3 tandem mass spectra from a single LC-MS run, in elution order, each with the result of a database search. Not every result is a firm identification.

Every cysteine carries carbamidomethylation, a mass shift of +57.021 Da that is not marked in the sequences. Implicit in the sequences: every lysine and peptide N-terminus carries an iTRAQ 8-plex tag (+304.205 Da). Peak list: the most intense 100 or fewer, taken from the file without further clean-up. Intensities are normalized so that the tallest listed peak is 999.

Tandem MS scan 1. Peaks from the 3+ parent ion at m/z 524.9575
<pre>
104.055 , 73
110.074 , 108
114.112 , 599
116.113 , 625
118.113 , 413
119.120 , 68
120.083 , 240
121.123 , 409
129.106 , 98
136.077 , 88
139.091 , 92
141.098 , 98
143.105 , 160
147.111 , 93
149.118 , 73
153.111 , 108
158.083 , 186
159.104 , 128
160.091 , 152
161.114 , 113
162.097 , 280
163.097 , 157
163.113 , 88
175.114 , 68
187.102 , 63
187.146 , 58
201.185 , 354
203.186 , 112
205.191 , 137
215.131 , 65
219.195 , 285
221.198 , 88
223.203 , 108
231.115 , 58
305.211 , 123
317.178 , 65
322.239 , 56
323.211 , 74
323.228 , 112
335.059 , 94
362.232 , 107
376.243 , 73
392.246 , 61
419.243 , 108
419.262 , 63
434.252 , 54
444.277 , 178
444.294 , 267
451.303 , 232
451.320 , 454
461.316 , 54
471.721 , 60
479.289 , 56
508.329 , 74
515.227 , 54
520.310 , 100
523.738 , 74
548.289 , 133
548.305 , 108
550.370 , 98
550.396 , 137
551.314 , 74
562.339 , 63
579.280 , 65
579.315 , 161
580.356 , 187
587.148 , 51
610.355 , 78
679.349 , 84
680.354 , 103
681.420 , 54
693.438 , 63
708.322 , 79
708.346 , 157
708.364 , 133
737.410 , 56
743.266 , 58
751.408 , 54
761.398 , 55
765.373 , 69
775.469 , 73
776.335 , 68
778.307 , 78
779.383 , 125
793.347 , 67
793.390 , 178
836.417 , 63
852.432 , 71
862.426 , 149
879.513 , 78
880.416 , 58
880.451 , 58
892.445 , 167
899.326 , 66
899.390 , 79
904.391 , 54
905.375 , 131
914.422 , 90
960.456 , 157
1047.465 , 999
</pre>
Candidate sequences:
  NEMNVMVK (confidence 0.90)
Peak identities: 451.320 y1, 550.396 y2, 681.420 y3, 419.262 b1, 548.305 b2, 679.349 b3, 793.390 b4, 892.445 b5, 520.310 a2, 104.055 imm(M), 114.112 tag reporter, 116.113 tag reporter, 118.113 tag reporter, 119.120 tag reporter, 121.123 tag reporter

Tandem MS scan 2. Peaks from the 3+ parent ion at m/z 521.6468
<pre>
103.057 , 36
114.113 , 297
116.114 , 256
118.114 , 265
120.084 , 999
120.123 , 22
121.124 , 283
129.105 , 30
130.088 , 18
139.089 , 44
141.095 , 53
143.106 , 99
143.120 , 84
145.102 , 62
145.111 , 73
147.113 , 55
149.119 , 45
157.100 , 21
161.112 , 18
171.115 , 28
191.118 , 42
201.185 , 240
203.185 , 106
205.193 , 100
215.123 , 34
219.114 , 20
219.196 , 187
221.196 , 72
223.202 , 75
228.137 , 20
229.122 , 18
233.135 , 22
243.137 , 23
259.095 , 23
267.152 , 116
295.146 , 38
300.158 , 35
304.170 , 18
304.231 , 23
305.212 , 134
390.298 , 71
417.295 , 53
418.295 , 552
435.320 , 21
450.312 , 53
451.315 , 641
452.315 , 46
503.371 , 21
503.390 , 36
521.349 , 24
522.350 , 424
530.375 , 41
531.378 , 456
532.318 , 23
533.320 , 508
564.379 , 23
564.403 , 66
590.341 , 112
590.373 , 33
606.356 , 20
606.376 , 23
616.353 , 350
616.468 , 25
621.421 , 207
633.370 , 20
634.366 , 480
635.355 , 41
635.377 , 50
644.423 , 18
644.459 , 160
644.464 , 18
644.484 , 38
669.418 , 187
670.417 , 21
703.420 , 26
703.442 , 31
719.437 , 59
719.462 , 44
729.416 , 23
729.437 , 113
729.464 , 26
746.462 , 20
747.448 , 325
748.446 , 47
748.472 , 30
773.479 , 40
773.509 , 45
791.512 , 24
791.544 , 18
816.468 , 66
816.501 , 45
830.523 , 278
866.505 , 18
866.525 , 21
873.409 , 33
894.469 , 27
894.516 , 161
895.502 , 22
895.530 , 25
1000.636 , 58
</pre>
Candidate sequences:
  LDTIFFAK (confidence 0.99)
Peak identities: 451.315 y1, 669.418 y3, 418.295 b1, 533.320 b2, 634.366 b3, 747.448 b4, 894.516 b5, 616.353 b3-H2O, 729.437 b4-H2O, 390.298 a1, 606.376 a3, 866.525 a5, 305.212 cleaved tag, 114.113 tag reporter, 116.114 tag reporter, 118.114 tag reporter, 120.123 tag reporter, 452.315 y1 M+1, 670.417 y3 M+1, 748.446 b4 M+1

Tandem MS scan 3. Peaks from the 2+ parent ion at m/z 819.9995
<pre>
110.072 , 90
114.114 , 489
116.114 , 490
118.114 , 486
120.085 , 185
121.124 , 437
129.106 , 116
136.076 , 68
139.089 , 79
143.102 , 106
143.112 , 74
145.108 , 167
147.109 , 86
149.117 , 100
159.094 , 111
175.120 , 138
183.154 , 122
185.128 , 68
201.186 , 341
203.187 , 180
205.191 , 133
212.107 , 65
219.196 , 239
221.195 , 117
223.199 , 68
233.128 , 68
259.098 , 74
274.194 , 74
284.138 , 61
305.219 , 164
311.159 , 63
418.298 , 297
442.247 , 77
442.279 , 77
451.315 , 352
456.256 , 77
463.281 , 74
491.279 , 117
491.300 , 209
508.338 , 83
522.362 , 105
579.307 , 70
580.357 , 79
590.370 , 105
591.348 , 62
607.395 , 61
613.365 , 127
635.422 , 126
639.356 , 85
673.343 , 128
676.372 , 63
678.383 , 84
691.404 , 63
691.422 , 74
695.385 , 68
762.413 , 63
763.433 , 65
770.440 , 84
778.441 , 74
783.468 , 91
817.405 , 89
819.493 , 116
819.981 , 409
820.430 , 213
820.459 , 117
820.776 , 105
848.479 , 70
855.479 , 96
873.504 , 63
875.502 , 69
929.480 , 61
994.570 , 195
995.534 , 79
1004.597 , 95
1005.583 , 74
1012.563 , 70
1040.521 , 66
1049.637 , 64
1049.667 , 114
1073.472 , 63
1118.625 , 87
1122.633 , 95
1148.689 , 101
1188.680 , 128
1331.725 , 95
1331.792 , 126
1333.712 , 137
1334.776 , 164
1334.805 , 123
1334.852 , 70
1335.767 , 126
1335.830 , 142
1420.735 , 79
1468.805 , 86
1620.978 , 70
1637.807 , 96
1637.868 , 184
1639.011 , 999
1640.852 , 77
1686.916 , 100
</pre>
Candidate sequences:
  WVTALELAK (confidence 0.75)
  WLSLLEAAK (confidence 0.15)
Different peptides fit this precursor.
Peak identities (top candidate): 451.315 y1, 522.362 y2, 1049.637 y7, 491.300 b1, 590.370 b2, 691.404 b3, 1188.680 b8, 159.094 imm(W), 114.114 tag reporter, 116.114 tag reporter, 118.114 tag reporter

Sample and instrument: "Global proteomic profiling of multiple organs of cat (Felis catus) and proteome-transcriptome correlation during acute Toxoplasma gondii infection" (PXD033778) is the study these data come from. Source species: Felis catus. Recorded for this sample: time: 7 days post-infection. Cleavage enzyme: trypsin. Spectrometer: TripleTOF 5600.